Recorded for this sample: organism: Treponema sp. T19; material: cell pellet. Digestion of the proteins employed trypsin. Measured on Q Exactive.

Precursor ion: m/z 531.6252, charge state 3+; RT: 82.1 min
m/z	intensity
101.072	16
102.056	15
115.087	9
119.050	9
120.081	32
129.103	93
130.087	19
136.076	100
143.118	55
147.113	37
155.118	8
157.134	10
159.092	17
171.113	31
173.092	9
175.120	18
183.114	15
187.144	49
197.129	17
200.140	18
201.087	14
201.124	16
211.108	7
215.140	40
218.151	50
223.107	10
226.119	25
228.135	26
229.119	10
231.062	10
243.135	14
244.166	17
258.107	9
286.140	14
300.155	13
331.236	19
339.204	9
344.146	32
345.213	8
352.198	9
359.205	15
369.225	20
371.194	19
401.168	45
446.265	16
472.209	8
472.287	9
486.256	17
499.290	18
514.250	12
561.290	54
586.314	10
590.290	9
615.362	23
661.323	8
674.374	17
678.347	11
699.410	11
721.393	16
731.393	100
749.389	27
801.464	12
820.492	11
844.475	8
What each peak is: imm. E (102.056), y1-H2O (129.103), y1-NH3 (130.087), imm. Y (136.076), y1 (147.113), y2-H2O (200.140), y2-NH3 (201.124), y2 (218.151), a2 (223.107), int. EGA (258.107), int. GID (286.140), int. LEG (300.155), y3 (331.236), int. IDD (344.146), int. LEGA (371.194), int. GIDD (401.168), y4 (446.265), y5 (561.290), b6-NH3 (661.323), y6 (674.374), b6 (678.347), a7 (721.393), y7 (731.393), b7 (749.389), y8 (844.475)
Ranking:
1. YSKLEGALGIDDIAK: 99%
Monoisotopic mass: 1591.8457 Da
Share of listed intensity explained: 54%
Cleavages seen: 9 of 14
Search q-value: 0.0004
Measured neutral mass: 1591.854 Da
Residues the ladder does not order: Y1-G6